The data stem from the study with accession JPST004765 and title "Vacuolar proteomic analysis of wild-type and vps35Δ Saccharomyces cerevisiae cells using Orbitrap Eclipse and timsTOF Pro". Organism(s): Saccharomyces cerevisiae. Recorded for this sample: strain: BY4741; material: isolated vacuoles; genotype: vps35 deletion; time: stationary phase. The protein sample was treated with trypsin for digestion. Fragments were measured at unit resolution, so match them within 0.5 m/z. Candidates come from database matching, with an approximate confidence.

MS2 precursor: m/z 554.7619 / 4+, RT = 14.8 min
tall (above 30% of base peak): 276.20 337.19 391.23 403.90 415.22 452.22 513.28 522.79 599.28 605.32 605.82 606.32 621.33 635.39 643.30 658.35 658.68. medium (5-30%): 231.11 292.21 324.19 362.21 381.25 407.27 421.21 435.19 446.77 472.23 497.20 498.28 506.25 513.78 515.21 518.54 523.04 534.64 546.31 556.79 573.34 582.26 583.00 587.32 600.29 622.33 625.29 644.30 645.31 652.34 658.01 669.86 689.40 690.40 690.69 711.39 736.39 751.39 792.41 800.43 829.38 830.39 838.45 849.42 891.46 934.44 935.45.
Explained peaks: 276.20 = y2 +EK | 391.23 = y3 +D | 506.25 = y4 +D | 643.30 = y5 +H | 829.38 = y6 +W | 415.22 = y6++ | 513.28 = y8++ +PV | 556.79 = y9++ +S | 605.32 = y10++ +P | 403.90 = y10+++ | 800.43 = y13++ +VYK | 621.33 = y15+++ +DF | 625.29 = y5-H2O | 337.19 = b3-H2O | 452.22 = b4-H2O | 599.28 = b5-H2O | 600.29 = b5-H2O isotope | 644.30 = y5 isotope | 830.39 = y6 isotope
Peptide candidates:
1. EPQDFVYKPSPVWHDDEK: firm, 99%
PTMs: none
Chemical formula: C102H142N24O32
Calculated monoisotopic mass: 2215.0222 Da
Precursor error: -1.7 ppm
Bond coverage: 10 of 17
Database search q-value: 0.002
Protein: Protein BZZ1 (BZZ1, P38822)
Residues: 285-302
Organism: Saccharomyces cerevisiae
Neutral mass: 2215.018 Da